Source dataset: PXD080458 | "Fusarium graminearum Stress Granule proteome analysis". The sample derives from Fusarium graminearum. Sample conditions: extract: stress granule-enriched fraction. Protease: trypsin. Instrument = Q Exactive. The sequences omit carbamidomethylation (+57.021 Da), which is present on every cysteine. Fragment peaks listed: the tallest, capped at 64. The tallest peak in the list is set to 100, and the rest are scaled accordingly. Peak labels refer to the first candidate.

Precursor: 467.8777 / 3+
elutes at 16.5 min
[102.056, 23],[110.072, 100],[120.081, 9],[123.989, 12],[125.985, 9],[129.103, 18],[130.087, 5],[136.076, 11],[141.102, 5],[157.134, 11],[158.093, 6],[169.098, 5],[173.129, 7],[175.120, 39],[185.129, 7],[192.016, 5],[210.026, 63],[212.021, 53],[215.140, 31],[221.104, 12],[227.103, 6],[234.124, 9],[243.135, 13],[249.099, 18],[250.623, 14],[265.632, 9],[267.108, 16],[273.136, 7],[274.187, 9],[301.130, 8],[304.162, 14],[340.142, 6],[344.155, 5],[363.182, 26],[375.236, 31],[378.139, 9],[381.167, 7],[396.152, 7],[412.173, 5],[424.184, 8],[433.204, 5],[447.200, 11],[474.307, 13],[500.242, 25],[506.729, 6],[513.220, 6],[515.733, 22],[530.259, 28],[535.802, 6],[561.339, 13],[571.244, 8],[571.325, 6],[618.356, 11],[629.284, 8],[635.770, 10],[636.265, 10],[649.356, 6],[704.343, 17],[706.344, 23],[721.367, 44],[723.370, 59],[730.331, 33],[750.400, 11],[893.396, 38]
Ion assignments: {"175.120": "y1 +R", "363.182": "y3 +GM", "500.242": "y4 +H", "250.623": "y4^2", "629.284": "y5 +E", "730.331": "y6 +T", "893.396": "y7 +Y", "447.200": "y7^2", "515.733": "y8^2 +H", "344.155": "y8^3", "243.135": "b2 +LE", "158.093": "y1-NH3", "506.729": "y8-H2O^2", "571.244": "y9-H2O^2", "635.770": "y10-H2O^2", "636.265": "y10-NH3^2", "215.140": "a2", "396.152": "int EEH", "102.056": "imm(E)", "110.072": "imm(H)", "136.076": "imm(Y)"}
Assignment: LEEHYTEHGMR
Conf.: high, 99%
PTMs: none; Calculated mass: 1400.6143 Da; Precursor error: -2.2 ppm; Intensity explained: 41%; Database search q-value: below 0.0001; From protein: Uncharacterized protein (FUG_LOCUS507911, A0A2H3G2N6); Species: Gibberella zeae; Measured neutral mass: 1400.611 Da; Stretches of unproven order: L1-E2, G9-M10